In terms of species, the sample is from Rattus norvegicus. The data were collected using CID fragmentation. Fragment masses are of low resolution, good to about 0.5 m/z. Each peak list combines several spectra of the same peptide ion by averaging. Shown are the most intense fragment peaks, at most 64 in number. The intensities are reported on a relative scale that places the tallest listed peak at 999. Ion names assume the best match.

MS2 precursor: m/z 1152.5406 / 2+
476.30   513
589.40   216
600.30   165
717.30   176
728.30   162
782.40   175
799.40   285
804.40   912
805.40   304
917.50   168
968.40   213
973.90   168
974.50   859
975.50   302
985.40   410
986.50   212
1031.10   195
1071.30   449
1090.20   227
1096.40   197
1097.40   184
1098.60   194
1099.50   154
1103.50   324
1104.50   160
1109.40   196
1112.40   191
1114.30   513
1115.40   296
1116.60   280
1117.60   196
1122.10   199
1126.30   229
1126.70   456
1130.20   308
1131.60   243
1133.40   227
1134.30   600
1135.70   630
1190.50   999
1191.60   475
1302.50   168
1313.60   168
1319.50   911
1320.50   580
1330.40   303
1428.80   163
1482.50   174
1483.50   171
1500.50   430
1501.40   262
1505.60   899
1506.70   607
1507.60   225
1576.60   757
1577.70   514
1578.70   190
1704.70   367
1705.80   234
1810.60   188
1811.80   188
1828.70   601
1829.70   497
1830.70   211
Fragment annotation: y4+ at 476.30, y5+ at 589.40, b5+ at 600.30, y6+ at 717.30, b6+ at 728.30, b7+ at 799.40, y7+ at 804.40, y7+ M+1 at 805.40, y8+ at 917.50, b8-NH3+ at 968.40, y17++ at 973.90, y9+ at 974.50, y9+ M+1 at 975.50, b8+ at 985.40, b8+ M+1 at 986.50, y18++ at 1031.10, b9-H2O+ at 1096.40, y10+ at 1103.50, y10+ M+1 at 1104.50, b9+ at 1114.30, b9+ M+1 at 1115.40, y11+ at 1190.50, y11+ M+1 at 1191.60, y12-NH3+ at 1302.50, y12+ at 1319.50, y12+ M+1 at 1320.50, b11+ at 1330.40, b13-H2O+ at 1482.50, b13+ at 1500.50, b13+ M+1 at 1501.40, y13+ at 1505.60, y13+ M+1 at 1506.70, y14+ at 1576.60, y14+ M+1 at 1577.70, y15+ at 1704.70, y15+ M+1 at 1705.80, b16+ at 1828.70, b16+ M+1 at 1829.70
Rank 1: DQDQLQAWESEGLSQISQNK, very high
Modified residues: none | Formula: C96H150N28O38 | Theoretical neutral mass: 2303.0666 Da | Bonds covered: 14 of 19